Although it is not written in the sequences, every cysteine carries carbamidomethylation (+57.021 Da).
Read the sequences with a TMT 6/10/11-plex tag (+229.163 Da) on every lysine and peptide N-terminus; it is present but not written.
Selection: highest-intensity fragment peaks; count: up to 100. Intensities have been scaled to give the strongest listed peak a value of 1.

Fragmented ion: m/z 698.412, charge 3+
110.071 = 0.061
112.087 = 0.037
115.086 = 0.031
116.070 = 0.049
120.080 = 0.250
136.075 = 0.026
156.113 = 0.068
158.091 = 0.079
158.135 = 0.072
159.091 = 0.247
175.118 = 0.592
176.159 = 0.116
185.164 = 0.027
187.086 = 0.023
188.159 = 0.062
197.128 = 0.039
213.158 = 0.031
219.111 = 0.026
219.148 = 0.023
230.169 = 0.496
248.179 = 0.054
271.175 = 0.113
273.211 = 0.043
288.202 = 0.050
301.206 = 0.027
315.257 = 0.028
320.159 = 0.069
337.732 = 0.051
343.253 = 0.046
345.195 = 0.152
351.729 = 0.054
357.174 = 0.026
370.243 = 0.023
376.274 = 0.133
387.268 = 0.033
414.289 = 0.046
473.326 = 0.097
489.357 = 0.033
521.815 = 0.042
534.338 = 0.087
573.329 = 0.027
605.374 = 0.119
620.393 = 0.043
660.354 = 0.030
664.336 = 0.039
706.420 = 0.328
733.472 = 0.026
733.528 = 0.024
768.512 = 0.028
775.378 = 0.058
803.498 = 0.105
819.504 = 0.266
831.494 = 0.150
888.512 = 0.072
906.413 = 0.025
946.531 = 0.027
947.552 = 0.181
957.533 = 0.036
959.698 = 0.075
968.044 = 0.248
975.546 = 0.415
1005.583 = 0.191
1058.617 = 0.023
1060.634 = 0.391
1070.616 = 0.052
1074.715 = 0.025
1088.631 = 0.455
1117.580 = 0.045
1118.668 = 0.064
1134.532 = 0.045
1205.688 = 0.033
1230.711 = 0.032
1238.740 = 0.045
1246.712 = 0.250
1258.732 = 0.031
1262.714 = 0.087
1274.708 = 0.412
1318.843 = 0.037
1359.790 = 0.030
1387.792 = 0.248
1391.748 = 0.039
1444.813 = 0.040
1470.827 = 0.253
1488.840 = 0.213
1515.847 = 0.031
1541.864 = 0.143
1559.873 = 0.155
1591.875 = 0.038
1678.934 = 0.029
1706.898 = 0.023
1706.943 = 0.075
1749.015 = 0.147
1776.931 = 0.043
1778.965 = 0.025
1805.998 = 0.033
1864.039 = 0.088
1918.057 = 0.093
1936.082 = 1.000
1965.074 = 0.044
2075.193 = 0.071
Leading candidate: DKEGSLWLTAFVLR - 0.99
PTMs: only the fixed ones
Calculated mass: 2092.2087 Da
Intensity explained: 66%
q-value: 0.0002
Neutral mass: 2092.214 Da
Residues whose order the peaks leave open: none
Annotation:
ion	m/z
imm R-17	112.087
imm F	120.080
y1-17	158.091
imm W	159.091
y1	175.118
internal-VL-28	185.164
internal-VL	213.158
internal-AF	219.111
whole tag	230.169
y2-17	271.175
y2	288.202
internal-TAF	320.159
b1	345.195
b2^2+	351.729
y3-17	370.243
y3	387.268
y4	534.338
y5	605.374
y6	706.420
a3	803.498
y7	819.504
b3	831.494
b4	888.512
a5	947.552
b5-18	957.533
b5	975.546
y8	1005.583
a6	1060.634
b6-18	1070.616
b6	1088.631
y9	1118.668
y10	1205.688
a7	1246.712
y11	1262.714
b7	1274.708
a8	1359.790
b8	1387.792
b9-18	1470.827
b9	1488.840
b10-18	1541.864
b10	1559.873
b11	1706.943
y13	1749.015
b12	1805.998

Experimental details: The biological source of the sample is Nematostella vectensis. Sample conditions: material: decellularized mesoglea (extracellular matrix). Digestion: trypsin. The experiment used Q Exactive as its mass spectrometer.